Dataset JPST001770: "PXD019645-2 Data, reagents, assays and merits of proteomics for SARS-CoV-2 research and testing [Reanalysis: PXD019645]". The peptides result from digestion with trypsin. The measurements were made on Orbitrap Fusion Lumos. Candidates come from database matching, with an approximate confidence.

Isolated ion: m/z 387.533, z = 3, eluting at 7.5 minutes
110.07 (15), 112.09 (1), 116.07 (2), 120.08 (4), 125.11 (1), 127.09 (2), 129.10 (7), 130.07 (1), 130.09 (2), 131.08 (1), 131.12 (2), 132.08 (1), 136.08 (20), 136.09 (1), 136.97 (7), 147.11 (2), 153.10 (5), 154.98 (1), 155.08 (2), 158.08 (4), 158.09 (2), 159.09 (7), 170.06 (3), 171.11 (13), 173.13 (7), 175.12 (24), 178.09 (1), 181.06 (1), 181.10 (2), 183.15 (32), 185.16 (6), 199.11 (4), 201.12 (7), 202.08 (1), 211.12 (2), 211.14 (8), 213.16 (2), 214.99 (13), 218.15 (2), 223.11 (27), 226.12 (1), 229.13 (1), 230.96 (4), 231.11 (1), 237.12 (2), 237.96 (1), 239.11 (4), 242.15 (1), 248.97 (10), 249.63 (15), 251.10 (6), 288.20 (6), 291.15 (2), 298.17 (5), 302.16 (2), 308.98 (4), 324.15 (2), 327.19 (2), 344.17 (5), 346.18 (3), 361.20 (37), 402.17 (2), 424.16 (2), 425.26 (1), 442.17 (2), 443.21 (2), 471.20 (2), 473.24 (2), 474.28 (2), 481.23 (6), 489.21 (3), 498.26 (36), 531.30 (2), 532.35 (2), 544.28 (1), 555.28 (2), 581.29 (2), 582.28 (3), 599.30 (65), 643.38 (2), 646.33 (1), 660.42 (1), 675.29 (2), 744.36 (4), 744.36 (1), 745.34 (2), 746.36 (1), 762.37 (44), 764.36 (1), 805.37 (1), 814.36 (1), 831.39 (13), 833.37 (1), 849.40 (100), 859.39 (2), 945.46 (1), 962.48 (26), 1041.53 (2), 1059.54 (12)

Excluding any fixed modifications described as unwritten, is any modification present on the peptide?
Negative.

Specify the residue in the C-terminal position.
Arginine (R)

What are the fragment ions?
175.12 y1 +R
361.20 y2 +W
498.26 y3 +H
249.63 y3++
599.30 y4 +T
762.37 y5 +Y
849.40 y6 +S
962.48 y7 +L
1059.54 y8 +P
199.11 b2 +TP
158.09 y1-NH3
344.17 y2-NH3
481.23 y3-NH3
581.29 y4-H2O
582.28 y4-NH3
291.15 y4-H2O++
744.36 y5-H2O
745.34 y5-NH3
831.39 y6-H2O
945.46 y7-NH3
1041.53 y8-H2O
181.10 b2-H2O
544.28 b5-H2O
171.11 a2
173.13 int. LS-CO
183.15 int. PL-CO
201.12 int. LS
211.12 int. TH-CO
211.14 int. PL
223.11 int. SY-CO
239.11 int. TH
251.10 int. SY
298.17 int. PLS
324.15 int. HW
402.17 int. YTH
489.21 int. SYTH
110.07 Imm-H
112.09 Imm-R-NH3
136.08 Imm-Y
159.09 Imm-W

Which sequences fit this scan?
TPLSYTHWR [secure, 99%]